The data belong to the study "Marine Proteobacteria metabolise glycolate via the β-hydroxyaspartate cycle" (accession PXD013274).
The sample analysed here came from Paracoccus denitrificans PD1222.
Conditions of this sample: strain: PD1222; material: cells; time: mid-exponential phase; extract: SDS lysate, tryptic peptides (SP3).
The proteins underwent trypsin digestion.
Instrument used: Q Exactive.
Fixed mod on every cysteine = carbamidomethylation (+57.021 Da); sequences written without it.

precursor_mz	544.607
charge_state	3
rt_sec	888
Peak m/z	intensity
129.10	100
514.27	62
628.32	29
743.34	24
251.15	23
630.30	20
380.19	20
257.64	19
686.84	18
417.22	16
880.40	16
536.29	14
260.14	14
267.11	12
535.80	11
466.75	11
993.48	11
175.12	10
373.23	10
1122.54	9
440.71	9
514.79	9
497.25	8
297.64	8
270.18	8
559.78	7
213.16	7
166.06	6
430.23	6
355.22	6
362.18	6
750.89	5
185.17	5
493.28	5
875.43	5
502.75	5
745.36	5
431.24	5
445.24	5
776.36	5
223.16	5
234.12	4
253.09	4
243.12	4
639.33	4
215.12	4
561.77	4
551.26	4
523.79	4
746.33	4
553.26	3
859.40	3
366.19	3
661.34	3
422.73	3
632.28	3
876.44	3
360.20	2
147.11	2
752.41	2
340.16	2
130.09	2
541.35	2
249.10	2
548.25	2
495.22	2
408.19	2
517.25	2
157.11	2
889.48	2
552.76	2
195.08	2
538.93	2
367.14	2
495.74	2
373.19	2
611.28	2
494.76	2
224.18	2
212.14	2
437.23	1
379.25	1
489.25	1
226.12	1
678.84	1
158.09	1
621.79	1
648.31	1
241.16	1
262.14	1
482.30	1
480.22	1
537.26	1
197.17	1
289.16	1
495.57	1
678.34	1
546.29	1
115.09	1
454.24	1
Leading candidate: MKLHELHDNPGANR [very strong]
PTMs: none
Elemental formula: C68H110N24O21S
Monoisotopic mass: 1630.7998 Da
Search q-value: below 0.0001
Residues the ladder does not order: none
Fragment matches:
514.27: y5
628.32: y6
743.34: y7
251.15: int(LH)
630.30: y11^2
380.19: int(LHE)
257.64: y5^2
686.84: y12^2
417.22: y4
880.40: y8
260.14: b2
267.11: int(HE)
993.48: y9
175.12: y1
373.23: b3
1122.54: y10
440.71: y8^2
497.25: y9^2
559.78: b9^2
355.22: b3-H2O
362.18: int(LHE-H2O)
750.89: y13^2
493.28: int(LHEL)
502.75: b8^2
445.24: b7^2
223.16: int(LH-CO)
253.09: int(HD)
243.12: b2-NH3
639.33: b5
561.77: y10^2
551.26: b9-NH3^2
360.20: y3
752.41: b6
340.16: int(NPGA)
249.10: int(HE-H2O)
495.22: int(ELHD)
517.25: int(HELH)
157.11: y1-H2O
889.48: b7
552.76: y10-H2O^2
538.93: parent-NH3^3
367.14: int(HDN)
611.28: y6-NH3
379.25: int(KLH)
226.12: int(PGA)
158.09: y1-NH3
480.22: int(LHDN)
289.16: y2